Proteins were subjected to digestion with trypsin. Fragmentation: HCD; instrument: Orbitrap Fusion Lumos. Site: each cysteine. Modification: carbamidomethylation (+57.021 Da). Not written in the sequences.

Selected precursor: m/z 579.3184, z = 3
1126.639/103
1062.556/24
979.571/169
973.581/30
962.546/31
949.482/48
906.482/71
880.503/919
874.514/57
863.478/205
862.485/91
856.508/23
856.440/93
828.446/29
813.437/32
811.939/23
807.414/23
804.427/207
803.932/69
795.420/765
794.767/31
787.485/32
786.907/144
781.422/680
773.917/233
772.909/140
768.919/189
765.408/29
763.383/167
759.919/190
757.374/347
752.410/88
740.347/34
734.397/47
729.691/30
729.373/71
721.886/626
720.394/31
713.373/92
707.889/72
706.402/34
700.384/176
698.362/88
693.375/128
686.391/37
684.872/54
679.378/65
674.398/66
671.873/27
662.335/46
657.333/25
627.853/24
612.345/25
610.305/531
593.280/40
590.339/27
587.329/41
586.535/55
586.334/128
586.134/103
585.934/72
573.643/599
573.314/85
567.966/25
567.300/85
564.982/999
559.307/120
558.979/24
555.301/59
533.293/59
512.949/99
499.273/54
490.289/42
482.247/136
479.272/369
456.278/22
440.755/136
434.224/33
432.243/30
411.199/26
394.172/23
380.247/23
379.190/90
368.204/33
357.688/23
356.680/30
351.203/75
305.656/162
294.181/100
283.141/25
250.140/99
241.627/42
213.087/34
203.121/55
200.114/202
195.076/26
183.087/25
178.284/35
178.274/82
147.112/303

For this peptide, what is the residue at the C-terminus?
K = lysine.

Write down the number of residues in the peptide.
Residue count: 14.

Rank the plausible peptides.
(+43.01)-RPANQFVPRLYGFK
Posterior probability: 85%

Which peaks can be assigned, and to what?
147.11: y1+
200.11: b1+
241.63: b4++
283.14: internal PAN
294.18: y2+
305.66: b5++
351.20: y3+
368.20: b3+
379.19: b6++
411.20: internal PANQ
432.24: y7-NH3++
440.76: y7++
482.25: b4+
490.29: y8++
512.95: y13+++
555.30: b9++
573.31: precursor-H2O+++
573.64: precursor-NH3+++
587.33: internal PRLYG
593.28: b5-NH3+
610.31: b5+
627.85: y10++
657.33: internal PANQFV
684.87: y11++
693.38: b11++
713.37: b12-NH3++
720.39: y12++
721.89: b12++
734.40: internal PRLYGF
740.35: b6-NH3+
757.37: b6+
768.92: y13++
786.91: b13-NH3++
795.42: b13++
828.45: a7+
856.44: b7+
863.48: y7-NH3+
880.50: y7+
962.55: y8-NH3+
979.57: y8+
1126.64: y9+